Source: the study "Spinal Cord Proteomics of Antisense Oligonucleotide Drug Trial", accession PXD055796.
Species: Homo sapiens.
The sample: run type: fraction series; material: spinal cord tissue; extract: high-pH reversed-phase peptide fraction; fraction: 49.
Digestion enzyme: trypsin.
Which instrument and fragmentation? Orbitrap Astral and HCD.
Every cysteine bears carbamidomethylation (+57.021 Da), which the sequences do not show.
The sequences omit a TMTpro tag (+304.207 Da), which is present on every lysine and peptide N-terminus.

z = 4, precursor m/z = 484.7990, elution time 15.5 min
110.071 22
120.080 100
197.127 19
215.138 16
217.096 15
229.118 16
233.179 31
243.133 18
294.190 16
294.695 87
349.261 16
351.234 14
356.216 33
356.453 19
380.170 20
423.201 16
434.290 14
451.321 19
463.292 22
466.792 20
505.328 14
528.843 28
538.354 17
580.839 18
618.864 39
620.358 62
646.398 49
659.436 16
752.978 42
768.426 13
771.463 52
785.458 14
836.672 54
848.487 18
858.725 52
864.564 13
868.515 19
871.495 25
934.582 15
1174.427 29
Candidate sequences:
  SLDFLIELLHK: 0.99
Modifications: only the fixed ones | Monoisotopic mass: 1935.1690 Da | Error: -1.1 ppm | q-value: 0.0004 | Species: Homo sapiens | Observed mass: 1935.167 Da | Stretches of unproven order: S1-L2, F4-L5, I6-L8
Labelled peaks: 451.321 y1, 294.695 y2^2, 351.234 y3^2, 528.843 y6^2, 505.328 b2, 620.358 b3, 434.290 y1-NH3, 463.292 y5-H2O^2, 356.216 int(LIE), 110.071 immonium H, 120.080 immonium F